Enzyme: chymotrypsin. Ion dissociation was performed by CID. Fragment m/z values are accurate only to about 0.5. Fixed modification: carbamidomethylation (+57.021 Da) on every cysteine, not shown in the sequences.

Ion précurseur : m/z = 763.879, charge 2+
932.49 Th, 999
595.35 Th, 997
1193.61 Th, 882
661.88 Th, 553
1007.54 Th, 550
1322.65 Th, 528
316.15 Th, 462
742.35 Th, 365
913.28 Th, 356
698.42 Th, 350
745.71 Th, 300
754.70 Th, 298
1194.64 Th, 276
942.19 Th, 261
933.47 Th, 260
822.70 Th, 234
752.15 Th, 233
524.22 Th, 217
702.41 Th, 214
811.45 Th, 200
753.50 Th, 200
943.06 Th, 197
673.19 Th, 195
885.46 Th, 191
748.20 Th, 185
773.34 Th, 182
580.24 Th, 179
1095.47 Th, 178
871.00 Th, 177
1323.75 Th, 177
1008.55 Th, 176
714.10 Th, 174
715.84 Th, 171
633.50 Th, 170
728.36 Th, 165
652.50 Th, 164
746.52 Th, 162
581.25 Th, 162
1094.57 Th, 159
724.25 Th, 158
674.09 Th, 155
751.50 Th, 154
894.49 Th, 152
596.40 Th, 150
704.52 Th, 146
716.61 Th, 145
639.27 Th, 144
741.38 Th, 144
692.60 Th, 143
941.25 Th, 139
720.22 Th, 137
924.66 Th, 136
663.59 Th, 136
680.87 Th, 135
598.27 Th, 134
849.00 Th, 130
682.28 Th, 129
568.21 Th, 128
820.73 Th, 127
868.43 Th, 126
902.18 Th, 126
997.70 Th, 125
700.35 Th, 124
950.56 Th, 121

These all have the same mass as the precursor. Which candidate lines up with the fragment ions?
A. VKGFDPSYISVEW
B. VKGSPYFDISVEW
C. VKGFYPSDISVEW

VKGFYPSDISVEW (C). b and y ions matched: 9 for A, 9 for B and 13 for C.

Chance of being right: 99%
Labelled peaks: 316.15 (y2-H2O) | 595.35 (b5) | 596.40 (b5 13C) | 661.88 (b12 2+) | 894.49 (b8) | 932.49 (y8) | 933.47 (y8 13C) | 1007.54 (b9) | 1008.55 (b9 13C) | 1094.57 (b10) | 1095.47 (y9) | 1193.61 (b11) | 1194.64 (b11 13C) | 1322.65 (b12) | 1323.75 (b12 13C)